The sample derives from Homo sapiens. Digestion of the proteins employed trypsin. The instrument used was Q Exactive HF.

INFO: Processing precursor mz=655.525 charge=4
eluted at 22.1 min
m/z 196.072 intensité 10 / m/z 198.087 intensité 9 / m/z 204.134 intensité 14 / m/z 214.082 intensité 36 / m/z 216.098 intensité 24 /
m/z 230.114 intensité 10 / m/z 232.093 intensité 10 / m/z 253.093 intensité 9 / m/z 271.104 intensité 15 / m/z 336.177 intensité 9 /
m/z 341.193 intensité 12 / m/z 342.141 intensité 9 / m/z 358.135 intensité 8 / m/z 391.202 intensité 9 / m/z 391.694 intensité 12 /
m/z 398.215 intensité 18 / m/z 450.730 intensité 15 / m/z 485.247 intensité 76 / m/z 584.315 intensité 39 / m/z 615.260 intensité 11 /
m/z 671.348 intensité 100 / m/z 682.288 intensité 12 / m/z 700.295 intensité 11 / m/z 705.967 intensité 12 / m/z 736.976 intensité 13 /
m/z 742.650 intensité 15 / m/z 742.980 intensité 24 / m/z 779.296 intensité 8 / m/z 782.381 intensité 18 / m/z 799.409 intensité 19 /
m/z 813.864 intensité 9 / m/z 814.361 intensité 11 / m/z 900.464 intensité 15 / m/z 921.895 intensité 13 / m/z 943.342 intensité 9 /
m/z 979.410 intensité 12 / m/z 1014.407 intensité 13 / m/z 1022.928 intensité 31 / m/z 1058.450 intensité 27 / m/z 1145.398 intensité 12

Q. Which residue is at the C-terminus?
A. Lysine (K).

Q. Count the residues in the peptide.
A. It has 27 residues.

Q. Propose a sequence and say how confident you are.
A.
#1 GSSGSQASDSEGHSENSDTQSVSGHGK - near certain, 99%

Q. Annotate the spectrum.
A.
| m/z | ion |
|---|---|
| 198.09 | int. SQ-H2O |
| 204.13 | y2+ |
| 214.08 | b3-H2O+ |
| 216.10 | int. SQ |
| 230.11 | int. TQ |
| 232.09 | b3+ |
| 271.10 | b4-H2O+ |
| 336.18 | y7++ |
| 341.19 | y3+ |
| 358.14 | b5-H2O+ |
| 391.20 | y8-H2O++ |
| 391.69 | y8-NH3++ |
| 398.22 | y4+ |
| 450.73 | y9++ |
| 485.25 | y5+ |
| 584.32 | y6+ |
| 671.35 | y7+ |
| 682.29 | y20+++ |
| 705.97 | y21+++ |
| 782.38 | y8-NH3+ |
| 799.41 | y8+ |
| 813.86 | y16++ |
| 814.36 | y16++ 13C |
| 921.90 | y18++ |
| 979.41 | y19++ |
| 1014.41 | y20-NH3++ |
| 1022.93 | y20++ |
| 1058.45 | y21++ |

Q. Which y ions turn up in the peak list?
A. y2, y3, y4, y5, y6, y7, y8, y9, y16, y18, y19, y20 and y21.